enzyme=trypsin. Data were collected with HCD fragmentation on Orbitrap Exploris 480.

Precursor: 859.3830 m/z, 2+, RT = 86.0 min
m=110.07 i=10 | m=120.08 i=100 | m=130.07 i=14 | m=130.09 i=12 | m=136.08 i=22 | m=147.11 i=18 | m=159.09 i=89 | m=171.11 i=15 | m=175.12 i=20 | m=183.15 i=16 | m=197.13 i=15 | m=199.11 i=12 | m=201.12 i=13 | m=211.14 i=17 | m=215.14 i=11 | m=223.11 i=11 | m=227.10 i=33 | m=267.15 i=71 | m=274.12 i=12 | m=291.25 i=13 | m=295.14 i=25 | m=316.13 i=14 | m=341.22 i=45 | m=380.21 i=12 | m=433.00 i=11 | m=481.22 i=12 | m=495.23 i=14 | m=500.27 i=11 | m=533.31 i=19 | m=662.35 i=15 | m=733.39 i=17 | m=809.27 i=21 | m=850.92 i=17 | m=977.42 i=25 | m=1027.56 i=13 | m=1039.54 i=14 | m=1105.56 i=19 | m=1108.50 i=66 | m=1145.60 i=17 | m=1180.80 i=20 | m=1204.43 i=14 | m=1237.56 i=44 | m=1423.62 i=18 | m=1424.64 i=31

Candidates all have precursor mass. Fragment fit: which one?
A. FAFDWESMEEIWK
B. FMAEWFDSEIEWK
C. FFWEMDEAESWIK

Choose C, FFWEMDEAESWIK. Number of matched b and y ions: 2 for A, 1 for B and 9 for C.

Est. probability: 99%
Peak assignments: immonium F at 120.08, y1-NH3 at 130.09, y1 at 147.11, immonium W at 159.09, a2 at 267.15, b2 at 295.14, int WE at 316.13, b3 at 481.22, y4 at 533.31, y5 at 662.35, y6 at 733.39, y9 at 1108.50, y10 at 1237.56, y11 at 1423.62